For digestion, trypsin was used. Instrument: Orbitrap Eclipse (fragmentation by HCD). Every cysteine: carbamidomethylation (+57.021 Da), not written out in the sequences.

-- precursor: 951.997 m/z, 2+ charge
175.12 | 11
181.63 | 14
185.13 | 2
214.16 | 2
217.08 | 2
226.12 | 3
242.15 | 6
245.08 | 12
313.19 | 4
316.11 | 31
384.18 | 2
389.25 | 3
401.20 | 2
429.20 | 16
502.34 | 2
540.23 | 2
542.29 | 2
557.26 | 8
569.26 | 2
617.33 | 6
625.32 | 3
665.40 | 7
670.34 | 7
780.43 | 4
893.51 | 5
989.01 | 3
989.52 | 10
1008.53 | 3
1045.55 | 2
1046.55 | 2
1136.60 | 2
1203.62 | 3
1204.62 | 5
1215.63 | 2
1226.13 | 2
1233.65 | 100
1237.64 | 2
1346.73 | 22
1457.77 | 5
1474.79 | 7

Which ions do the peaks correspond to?
175.12: y1
389.25: y3
502.34: y4
665.40: y5
780.43: y6
893.51: y7
1008.53: y8
1136.60: y9
1233.65: y10
617.33: y10 2+
1346.73: y11
1474.79: y12
245.08: b2
316.11: b3
429.20: b4
557.26: b5
670.34: b6
1215.63: y10-H2O
1457.77: y12-NH3
540.23: b5-NH3
217.08: a2
401.20: a4
185.13: int(AL)
214.16: int(LQ-CO)
226.12: int(PQ)
242.15: int(LQ)
313.19: int(ALQ)
569.26: int(PQDLD)

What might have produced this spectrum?
DEALQLPQDLDYLTIR, probability 0.99